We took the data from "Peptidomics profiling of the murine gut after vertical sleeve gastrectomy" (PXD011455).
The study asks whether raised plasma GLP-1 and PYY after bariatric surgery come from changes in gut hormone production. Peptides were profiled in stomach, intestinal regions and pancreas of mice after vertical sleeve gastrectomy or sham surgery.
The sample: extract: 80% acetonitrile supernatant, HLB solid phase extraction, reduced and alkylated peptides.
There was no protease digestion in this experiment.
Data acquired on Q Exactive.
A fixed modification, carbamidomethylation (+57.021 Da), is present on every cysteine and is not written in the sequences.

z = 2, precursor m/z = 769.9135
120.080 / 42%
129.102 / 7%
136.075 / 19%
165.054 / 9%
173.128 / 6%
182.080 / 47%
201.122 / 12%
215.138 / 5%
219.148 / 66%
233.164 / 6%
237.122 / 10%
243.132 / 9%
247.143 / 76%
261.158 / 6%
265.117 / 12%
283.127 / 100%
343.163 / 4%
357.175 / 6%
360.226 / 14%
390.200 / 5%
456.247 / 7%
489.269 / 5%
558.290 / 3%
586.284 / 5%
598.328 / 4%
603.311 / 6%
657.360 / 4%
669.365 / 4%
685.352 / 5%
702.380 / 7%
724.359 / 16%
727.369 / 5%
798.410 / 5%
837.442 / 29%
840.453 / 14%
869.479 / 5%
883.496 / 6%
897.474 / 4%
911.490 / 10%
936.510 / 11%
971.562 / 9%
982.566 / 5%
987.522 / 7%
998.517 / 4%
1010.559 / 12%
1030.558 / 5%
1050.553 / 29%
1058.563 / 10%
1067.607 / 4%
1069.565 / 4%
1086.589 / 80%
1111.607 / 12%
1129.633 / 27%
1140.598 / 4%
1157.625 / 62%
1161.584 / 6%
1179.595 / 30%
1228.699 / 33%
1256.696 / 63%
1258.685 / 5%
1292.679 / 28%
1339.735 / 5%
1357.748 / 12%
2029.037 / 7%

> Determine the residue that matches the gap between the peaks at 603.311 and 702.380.
With a residue mass of 99.068, valine (V) matches the gap of 99.069.

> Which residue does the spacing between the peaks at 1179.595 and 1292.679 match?
Between the peaks lies a gap of 113.084, matching leucine or isoleucine (L/I), for which the residue mass is 113.084.

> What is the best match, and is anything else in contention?
1. VFLENVIRDAVTY - 0.99

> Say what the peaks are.
283.13 = y2, 1086.59 = b9, 247.14 = b2, 219.15 = a2, 1256.70 = b11, 1157.63 = b10, 182.08 = y1, 120.08 = Imm-F, 1228.70 = a11, 1179.60 = y10, 837.44 = y7, 1050.55 = y9, 1292.68 = y11, 1129.63 = a10, 136.08 = Imm-Y, 724.36 = y6, 360.23 = b3, 1357.75 = b12, 201.12 = int VT, 265.12 = y2-H2O, 936.51 = y8, 971.56 = b8, 243.13 = int LE, 702.38 = b6, 233.16 = int FL-CO, 603.31 = b5, 261.16 = int FL, 1161.58 = y10-H2O, 357.18 = int LEN, 173.13 = int VT-CO, 586.28 = b5-NH3, 489.27 = b4, 390.20 = int FLE, 1339.74 = b12-H2O, 685.35 = b6-NH3, 215.14 = int LE-CO, 1069.57 = b9-NH3, 1140.60 = b10-NH3